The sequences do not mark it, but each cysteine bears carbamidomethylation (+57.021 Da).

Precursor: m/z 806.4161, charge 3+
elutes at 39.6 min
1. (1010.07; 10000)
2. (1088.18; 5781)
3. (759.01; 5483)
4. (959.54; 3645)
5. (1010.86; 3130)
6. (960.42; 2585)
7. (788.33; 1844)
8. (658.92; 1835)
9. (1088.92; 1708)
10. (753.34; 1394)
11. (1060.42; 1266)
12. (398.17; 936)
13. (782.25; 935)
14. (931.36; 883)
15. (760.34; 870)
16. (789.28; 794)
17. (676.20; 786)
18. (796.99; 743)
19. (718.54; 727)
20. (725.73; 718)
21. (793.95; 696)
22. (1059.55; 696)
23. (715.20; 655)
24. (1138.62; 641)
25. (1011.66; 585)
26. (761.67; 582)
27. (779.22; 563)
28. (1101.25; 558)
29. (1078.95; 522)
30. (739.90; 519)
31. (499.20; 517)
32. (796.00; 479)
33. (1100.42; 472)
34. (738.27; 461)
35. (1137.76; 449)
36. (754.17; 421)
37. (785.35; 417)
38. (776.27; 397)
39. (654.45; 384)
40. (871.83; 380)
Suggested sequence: AAVGVTGNDITTPPNKEPPPSPEK selected as M+1 - strong, 90%
Modified residues: none
Monoisotopic mass: 2415.2282 Da
Order not shown by the fragments: N8-D9, I10-T12, P13-P18, P19-K24
Fragment matches:
398.17: b5
499.20: b6
654.45: y6
658.92: y12++
759.01: y22+++
785.35: b9
931.36: y17++
959.54: y18++
1010.07: y19++
1059.55: y20++
1088.18: y21++
1100.42: b12
1137.76: y22++

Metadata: The proteins underwent trypsin digestion. The data were collected using CID fragmentation. Low-resolution MS/MS; allow 0.5 m/z on fragment masses.